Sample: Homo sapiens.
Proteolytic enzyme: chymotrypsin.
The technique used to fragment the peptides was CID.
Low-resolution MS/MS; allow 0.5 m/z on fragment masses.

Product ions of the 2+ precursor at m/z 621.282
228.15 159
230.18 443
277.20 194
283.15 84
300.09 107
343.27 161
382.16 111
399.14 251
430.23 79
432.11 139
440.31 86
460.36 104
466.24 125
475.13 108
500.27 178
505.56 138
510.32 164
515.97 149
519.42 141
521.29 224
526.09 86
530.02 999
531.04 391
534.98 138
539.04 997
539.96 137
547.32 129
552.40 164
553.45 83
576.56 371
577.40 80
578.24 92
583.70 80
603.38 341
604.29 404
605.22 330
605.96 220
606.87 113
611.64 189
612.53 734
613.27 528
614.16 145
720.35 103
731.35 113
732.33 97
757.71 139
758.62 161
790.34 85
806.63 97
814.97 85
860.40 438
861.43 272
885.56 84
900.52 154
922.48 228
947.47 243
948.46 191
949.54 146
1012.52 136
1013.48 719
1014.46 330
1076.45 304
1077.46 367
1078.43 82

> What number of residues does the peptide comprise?
The peptide has 11 residues.

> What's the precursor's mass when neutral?
Multiplying (m/z − 1.00728) by 2 gives a neutral mass of 1240.549 Da.

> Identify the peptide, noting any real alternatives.
RAGFGNQESEF
ID confidence: 99%

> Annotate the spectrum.
228.15 [b2], 382.16 [y3], 430.23 [b8++], 539.04 [b10++], 603.38 [b6], 612.53 [precursor-H2O++], 731.35 [b7], 860.40 [b8], 861.43 [b8 13C], 947.47 [b9], 1014.46 [y9], 1076.45 [b10]

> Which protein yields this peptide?
Ficolin-3 (FCN3, O75636), residues 151 to 161.

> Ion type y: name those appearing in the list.
y3 and y9.